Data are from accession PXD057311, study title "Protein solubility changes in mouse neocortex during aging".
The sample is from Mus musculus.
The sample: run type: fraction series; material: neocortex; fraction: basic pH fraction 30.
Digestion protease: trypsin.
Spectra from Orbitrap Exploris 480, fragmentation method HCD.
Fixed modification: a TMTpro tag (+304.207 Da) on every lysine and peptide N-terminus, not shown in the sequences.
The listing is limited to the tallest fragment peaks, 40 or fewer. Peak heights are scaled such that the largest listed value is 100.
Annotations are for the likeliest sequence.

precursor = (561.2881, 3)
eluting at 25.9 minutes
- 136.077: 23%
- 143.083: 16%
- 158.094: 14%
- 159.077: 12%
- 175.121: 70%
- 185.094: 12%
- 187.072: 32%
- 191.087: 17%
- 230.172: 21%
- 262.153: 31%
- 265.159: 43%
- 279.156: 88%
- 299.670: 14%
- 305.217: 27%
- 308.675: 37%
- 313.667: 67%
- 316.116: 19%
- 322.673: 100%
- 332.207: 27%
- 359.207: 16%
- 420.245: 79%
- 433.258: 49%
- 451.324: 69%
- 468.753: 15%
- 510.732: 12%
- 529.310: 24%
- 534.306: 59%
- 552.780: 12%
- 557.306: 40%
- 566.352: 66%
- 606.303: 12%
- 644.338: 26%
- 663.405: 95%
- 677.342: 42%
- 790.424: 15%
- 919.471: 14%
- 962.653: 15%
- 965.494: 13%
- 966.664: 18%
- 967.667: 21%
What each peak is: 451.324 (y1 +K) | 566.352 (y2 +D) | 663.405 (y3 +P) | 332.207 (y3^2) | 420.245 (b1 +D) | 557.306 (b2 +H) | 279.156 (b2^2) | 644.338 (b3 +S) | 322.673 (b3^2) | 313.667 (b3-18^2) | 529.310 (a2) | 305.217 (intact tag)
Sequences that fit:
1) DHSMEDPDK | 99%
Precursor mass error: +8.9 ppm
Intensity explained: 51%
Residues whose order the peaks leave open: M4-D6